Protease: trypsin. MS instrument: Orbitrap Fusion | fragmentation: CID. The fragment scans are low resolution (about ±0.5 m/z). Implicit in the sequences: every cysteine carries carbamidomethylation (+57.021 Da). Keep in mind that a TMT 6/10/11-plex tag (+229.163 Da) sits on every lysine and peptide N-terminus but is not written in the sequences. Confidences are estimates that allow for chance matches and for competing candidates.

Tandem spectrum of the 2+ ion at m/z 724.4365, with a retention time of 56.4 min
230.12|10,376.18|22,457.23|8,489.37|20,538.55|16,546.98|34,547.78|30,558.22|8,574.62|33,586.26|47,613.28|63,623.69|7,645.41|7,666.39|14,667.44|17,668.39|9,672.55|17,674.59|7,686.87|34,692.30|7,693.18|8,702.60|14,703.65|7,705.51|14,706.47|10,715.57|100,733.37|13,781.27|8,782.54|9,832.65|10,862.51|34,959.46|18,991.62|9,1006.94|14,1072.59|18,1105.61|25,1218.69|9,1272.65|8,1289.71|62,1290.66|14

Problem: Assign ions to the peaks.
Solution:
376.18  y1+
457.23  b2+
489.37  y2+
558.22  a3+
586.26  b3+
733.37  b4+
862.51  y5+
959.46  b6+
991.62  y6+
1072.59  b7+
1105.61  y7+

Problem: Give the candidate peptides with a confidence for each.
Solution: LNEFPELK, secure, 99%